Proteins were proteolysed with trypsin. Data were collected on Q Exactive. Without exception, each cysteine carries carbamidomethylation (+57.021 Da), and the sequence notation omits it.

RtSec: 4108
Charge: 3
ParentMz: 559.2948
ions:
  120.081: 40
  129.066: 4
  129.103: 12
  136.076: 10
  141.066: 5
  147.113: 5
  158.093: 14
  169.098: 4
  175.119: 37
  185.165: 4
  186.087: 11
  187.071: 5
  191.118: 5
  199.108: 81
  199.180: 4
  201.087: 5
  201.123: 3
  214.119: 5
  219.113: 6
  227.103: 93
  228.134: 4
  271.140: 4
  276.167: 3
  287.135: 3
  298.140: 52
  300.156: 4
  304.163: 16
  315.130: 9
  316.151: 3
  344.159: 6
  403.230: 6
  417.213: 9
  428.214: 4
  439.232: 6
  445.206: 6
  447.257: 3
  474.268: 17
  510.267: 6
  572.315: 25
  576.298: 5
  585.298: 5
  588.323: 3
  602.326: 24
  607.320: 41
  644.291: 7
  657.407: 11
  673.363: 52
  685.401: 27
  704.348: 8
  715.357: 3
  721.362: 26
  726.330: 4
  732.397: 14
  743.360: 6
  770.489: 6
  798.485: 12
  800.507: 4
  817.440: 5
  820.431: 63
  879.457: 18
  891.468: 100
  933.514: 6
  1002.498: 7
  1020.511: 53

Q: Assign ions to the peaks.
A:
175.119,y1 +R
276.167,y2 +T
439.232,y3 +Y
510.267,y4 +A
607.320,y5 +P
304.163,y5++
721.362,y6 +N
820.431,y7 +V
933.514,y8 +L
186.087,b2 +NA
315.130,b3 +E
428.214,b4 +L
644.291,b6 +TD
743.360,b7 +V
726.330,b7-NH3
158.093,a2
287.135,a3
298.140,internal-TDV-H2O
316.151,internal-TDV
136.076,Imm-Y

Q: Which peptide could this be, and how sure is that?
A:
#1 NAELTDVLVNPAYTR, 99%
Likely interfering peptide: RISTNLLFGVENSVK [z=3] - y1 147.113, y4 447.257, b5 572.315, y5 576.298, b6 685.401, b7 798.485, y8 879.457